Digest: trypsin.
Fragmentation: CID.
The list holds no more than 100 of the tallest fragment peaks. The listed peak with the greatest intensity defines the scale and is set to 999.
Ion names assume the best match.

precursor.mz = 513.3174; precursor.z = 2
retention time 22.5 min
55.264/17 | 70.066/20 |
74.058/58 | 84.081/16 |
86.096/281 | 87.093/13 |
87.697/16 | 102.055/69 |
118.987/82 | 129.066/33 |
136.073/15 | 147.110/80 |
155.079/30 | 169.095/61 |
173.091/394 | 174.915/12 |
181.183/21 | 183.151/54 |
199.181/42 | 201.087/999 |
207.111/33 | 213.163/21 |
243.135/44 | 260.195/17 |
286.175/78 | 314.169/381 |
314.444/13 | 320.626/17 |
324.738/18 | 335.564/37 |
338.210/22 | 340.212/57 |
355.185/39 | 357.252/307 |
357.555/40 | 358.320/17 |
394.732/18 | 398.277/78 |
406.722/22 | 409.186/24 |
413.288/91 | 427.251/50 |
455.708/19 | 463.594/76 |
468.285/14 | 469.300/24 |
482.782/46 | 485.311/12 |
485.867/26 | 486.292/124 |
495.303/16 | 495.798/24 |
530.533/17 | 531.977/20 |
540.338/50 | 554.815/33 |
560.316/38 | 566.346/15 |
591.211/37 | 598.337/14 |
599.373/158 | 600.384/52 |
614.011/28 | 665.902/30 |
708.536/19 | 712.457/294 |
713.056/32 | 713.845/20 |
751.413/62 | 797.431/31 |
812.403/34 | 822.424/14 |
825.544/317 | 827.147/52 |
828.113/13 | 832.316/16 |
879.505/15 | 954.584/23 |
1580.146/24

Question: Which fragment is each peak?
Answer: 260.20 y2, 357.25 y3, 486.29 y4, 599.37 y5, 712.46 y6, 825.54 y7, 954.58 y8, 201.09 b2, 314.17 b3, 427.25 b4, 540.34 b5, 879.51 b8, 468.29 y4-H2O, 173.09 a2, 286.18 a3, 243.14 internal-EL, 469.30 internal-ELLL, 70.07 imm. P, 84.08 imm. K-NH3, 86.10 imm. L/I, 102.06 imm. E

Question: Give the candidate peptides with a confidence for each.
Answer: AELLLEPLK - 0.99

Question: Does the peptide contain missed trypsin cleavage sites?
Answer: There are none.

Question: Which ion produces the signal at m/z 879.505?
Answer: mz=879.505; ion=b8; description=the first 8 residues (AELLLEPL), charge 1+

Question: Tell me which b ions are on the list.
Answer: b2, b3, b4, b5 and b8.